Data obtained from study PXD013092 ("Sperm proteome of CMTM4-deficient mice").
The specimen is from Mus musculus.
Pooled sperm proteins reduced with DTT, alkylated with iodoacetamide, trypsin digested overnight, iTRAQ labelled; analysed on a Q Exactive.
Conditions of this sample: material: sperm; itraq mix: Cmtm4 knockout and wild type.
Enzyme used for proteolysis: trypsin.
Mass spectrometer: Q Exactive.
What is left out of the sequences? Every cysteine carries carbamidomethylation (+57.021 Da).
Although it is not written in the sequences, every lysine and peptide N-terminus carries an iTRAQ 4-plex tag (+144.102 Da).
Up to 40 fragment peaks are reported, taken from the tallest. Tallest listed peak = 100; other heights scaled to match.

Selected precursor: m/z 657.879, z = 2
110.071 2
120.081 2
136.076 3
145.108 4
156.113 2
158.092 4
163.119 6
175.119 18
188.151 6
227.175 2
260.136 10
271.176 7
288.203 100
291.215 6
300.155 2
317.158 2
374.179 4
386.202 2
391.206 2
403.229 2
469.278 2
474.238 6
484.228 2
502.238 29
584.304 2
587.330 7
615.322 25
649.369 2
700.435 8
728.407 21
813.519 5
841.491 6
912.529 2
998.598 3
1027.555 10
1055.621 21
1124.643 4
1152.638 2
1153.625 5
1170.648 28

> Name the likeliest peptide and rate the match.
N[+0.9840]GGQILIADLR - high

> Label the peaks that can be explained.
145.108 -> intact tag; 158.092 -> y1-NH3; 175.119 -> y1; 227.175 -> internal IL; 260.136 -> b1; 271.176 -> y2-NH3; 288.203 -> y2; 300.155 -> internal IAD; 317.158 -> b2; 374.179 -> b3; 386.202 -> y3-NH3; 403.229 -> y3; 484.228 -> b4-H2O; 502.238 -> b4; 587.330 -> a5; 615.322 -> b5; 649.369 -> p-NH3^2+; 700.435 -> y6; 728.407 -> b6; 813.519 -> y7; 841.491 -> b7; 912.529 -> b8; 998.598 -> y9; 1027.555 -> b9; 1055.621 -> y10

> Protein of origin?
Protein SEC13 homolog (Sec13, Q9D1M0), residues 44 to 54.